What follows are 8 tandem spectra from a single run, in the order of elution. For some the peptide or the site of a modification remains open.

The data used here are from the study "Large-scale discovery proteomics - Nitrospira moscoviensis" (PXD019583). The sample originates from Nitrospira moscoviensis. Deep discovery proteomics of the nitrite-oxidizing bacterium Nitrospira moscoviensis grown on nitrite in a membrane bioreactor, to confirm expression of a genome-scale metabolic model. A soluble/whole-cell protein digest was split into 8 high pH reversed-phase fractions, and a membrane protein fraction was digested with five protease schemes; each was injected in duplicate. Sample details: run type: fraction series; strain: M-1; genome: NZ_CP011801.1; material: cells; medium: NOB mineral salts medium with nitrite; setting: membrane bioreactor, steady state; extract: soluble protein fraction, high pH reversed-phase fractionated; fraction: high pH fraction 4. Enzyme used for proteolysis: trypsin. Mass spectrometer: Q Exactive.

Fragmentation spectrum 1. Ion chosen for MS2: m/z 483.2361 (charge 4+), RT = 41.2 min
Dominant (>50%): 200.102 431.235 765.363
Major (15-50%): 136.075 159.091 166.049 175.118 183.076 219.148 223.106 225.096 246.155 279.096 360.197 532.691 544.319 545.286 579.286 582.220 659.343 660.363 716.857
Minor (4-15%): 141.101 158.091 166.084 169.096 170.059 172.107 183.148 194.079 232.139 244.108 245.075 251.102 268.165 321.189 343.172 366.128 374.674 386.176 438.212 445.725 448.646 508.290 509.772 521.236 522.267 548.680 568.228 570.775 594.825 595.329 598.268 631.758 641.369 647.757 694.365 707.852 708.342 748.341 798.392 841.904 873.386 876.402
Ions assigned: 136.075 -> imm(Y), 158.091 -> y1-NH3, 175.118 -> y1, 219.148 -> a2, 366.128 -> int. SYD, 445.725 -> y8^2, 509.772 -> y9^2, 545.286 -> y10^2, 594.825 -> y11^2, 595.329 -> y11^2 13C, 659.343 -> y12^2, 707.852 -> y13-H2O^2, 708.342 -> y13-NH3^2, 716.857 -> y13^2, 798.392 -> y14^2, 841.904 -> y15^2
Interpretation: FVSYDEVAKASESQGRR with an M+1 precursor
Probability: 90%
Alternative assignments: -
Mods: none; Monoisotopic mass: 1927.9388 Da; Cleavages seen: 9 of 16; From protein: Elongation factor Tu (tufB, A0A0K2G9S8); Protein positions: 44-60; Residues the ladder does not order: F1-V2, A10-R16

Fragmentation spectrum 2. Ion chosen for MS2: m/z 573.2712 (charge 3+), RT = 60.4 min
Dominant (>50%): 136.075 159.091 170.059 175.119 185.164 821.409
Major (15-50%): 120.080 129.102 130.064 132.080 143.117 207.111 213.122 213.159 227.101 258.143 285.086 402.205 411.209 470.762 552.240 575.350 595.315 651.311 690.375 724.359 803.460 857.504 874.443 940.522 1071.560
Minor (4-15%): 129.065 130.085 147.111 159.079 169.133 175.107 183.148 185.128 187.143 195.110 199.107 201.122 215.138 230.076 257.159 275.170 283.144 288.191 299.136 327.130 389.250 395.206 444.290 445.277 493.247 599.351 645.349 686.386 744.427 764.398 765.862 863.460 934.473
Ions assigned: 159.091 -> imm(W), 175.119 -> y1, 389.250 -> y3, 470.762 -> y8^2, 575.350 -> y5, 690.375 -> y6, 765.862 -> y13^2, 803.460 -> y7, 940.522 -> y8, 1071.560 -> y9
Interpretation: WDNETMHLDSVTIR with an M+1 precursor
Probability: 99%
Alternative assignments: -
Mods: none; Monoisotopic mass: 1715.7937 Da; Cleavages seen: 8 of 13; From protein: DNA mismatch repair protein MutS (mutS, A0A0K2GIR2); Protein positions: 271-284; Residues the ladder does not order: D2-T5, S10-V11, T12-I13

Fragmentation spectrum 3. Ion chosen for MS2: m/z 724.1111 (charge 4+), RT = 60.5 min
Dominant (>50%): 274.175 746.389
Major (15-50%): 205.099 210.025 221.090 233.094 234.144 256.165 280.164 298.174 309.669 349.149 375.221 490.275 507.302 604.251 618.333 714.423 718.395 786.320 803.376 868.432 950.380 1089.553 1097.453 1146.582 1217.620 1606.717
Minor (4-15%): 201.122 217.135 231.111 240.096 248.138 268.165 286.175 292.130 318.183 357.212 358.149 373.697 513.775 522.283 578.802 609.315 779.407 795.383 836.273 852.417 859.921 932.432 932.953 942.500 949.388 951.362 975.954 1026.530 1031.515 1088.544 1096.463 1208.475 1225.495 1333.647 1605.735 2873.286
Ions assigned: 234.144 -> y2, 280.164 -> int. PVT-H2O, 298.174 -> int. PVT, 309.669 -> b5^2, 349.149 -> int. GYQ, 373.697 -> b6^2, 490.275 -> b4, 513.775 -> b9-NH3^2, 522.283 -> b9^2, 578.802 -> b10-H2O^2, 609.315 -> y11^2, 618.333 -> b5, 714.423 -> y6, 718.395 -> a6, 746.389 -> b6, 803.376 -> y15^2, 859.921 -> y16^2, 942.500 -> b8, 975.954 -> y18^2, 1026.530 -> b9-NH3, 1089.553 -> y9, 1146.582 -> y10, 1217.620 -> y11, 1605.735 -> y15
Interpretation: RLGYQQPVTMISADDAGPYDRPNISK with an M+1 precursor
Probability: 90%
Alternative assignments: -
Mods: none; Monoisotopic mass: 2891.4236 Da; Cleavages seen: 12 of 25; From protein: Ferredoxin--NAD(+) reductase (NITMOv2_1384, A0A0K2GA10); Protein positions: 149-174; Residues the ladder does not order: R1-Y4, P7-V8, S12-D15, P18-D20, R21-I24, S25-K26

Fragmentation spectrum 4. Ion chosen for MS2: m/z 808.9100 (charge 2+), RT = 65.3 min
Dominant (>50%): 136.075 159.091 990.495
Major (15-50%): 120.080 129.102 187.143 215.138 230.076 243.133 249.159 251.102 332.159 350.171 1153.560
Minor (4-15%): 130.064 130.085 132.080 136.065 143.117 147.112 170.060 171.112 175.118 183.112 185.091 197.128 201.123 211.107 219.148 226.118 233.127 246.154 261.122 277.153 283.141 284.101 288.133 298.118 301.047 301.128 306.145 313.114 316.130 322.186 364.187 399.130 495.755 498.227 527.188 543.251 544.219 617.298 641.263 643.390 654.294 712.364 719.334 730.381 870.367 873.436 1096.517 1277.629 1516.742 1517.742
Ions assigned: 136.075 -> imm(Y), 175.118 -> y1, 246.154 -> y2, 332.159 -> b3-H2O, 350.171 -> b3, 364.187 -> int. SYI, 495.755 -> y8^2, 617.298 -> y5, 712.364 -> y6-H2O, 730.381 -> y6, 990.495 -> y8, 1096.517 -> b9-NH3, 1153.560 -> y9, 1516.742 -> y12, 1517.742 -> y12 13C
Interpretation: VSYIYPYLNQEAR with an M+1 precursor
Probability: 99%
Alternative assignments: -
Mods: none; Monoisotopic mass: 1614.8042 Da; Cleavages seen: 8 of 12; Residues the ladder does not order: S2-Y3, P6-Y7, N9-E11

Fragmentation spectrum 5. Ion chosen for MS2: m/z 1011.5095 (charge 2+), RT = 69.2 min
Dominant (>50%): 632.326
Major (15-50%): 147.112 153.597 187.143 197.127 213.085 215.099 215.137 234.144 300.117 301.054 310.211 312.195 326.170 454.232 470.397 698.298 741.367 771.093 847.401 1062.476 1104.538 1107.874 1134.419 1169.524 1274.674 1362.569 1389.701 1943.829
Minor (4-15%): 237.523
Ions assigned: 147.112 -> y1, 187.143 -> a2, 197.127 -> b2-H2O, 213.085 -> int. PD, 215.137 -> b2, 234.144 -> y2, 300.117 -> int. DPS, 310.211 -> b3-H2O, 326.170 -> int. IPD, 632.326 -> y6, 741.367 -> y14^2, 847.401 -> y16^2, 1169.524 -> y11, 1274.674 -> b12, 1389.701 -> b13
Interpretation: LTIPDLQAHDGLDPSDVSK with an M+1 precursor
Probability: 90%
Alternative assignments: -
Mods: none; Monoisotopic mass: 2020.0113 Da; Cleavages seen: 8 of 18; From protein: Phenylalanine--tRNA ligase alpha subunit (pheS, A0A0K2G826); Protein positions: 103-121; Residues the ladder does not order: L1-T2, P4-D5, L6-A8, H9-L12, P14-V17

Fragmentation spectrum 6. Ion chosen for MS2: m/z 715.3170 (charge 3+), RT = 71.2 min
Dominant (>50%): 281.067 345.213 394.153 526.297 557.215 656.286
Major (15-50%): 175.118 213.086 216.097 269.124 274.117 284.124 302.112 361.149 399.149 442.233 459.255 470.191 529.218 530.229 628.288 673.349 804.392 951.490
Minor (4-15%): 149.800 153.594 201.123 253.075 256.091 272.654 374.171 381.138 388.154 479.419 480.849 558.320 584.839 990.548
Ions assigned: 213.086 -> int. PD, 216.097 -> int. SQ, 253.075 -> a2, 281.067 -> b2, 284.124 -> int. PDA, 345.213 -> y3, 394.153 -> b3, 399.149 -> int. PDAD, 442.233 -> y4-NH3, 459.255 -> y4, 529.218 -> a4, 557.215 -> b4, 558.320 -> y5, 628.288 -> a5, 656.286 -> b5, 673.349 -> y6, 804.392 -> y7
Interpretation: C[Pyro-carbamidomethyl]HLYVPDADASQMDVNPTK
Probability: 75%
Alternative assignments: anything else (25%)

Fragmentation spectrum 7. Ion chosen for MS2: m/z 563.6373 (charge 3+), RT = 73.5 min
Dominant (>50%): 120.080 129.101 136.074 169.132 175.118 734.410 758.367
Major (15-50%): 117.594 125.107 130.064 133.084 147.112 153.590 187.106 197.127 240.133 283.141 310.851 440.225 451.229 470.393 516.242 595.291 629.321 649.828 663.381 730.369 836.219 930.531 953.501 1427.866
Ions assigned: 120.080 -> imm(F), 175.118 -> y1, 451.229 -> y3, 516.242 -> b4, 629.321 -> b5, 663.381 -> y5, 730.369 -> a6, 734.410 -> y6, 758.367 -> b6, 930.531 -> y8
Interpretation: ERTELEPVAVLFER with an M+1 precursor
Probability: 99%
Alternative assignments: -
Mods: none; Monoisotopic mass: 1686.8941 Da; Cleavages seen: 7 of 13; From protein: Peptide chain release factor 1 (prfA, A0A0K2G8F6); Protein positions: 41-54; Residues the ladder does not order: E1-E4, P7-V8, V10-L11, F12-E13

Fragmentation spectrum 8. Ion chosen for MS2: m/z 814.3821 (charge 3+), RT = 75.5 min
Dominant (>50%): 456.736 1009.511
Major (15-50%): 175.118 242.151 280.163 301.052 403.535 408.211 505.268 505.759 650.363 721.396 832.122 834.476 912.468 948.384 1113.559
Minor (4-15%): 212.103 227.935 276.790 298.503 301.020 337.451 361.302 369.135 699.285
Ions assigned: 175.118 -> y1, 408.211 -> y8^2, 456.736 -> y9^2, 505.268 -> y10^2, 912.468 -> y9, 1009.511 -> y10
Interpretation: EQFGNEQDPLC[Carbamidomethyl]LPPPGQGAMVR with an M+1 precursor
Probability: 60%
Alternative assignments: anything else (40%)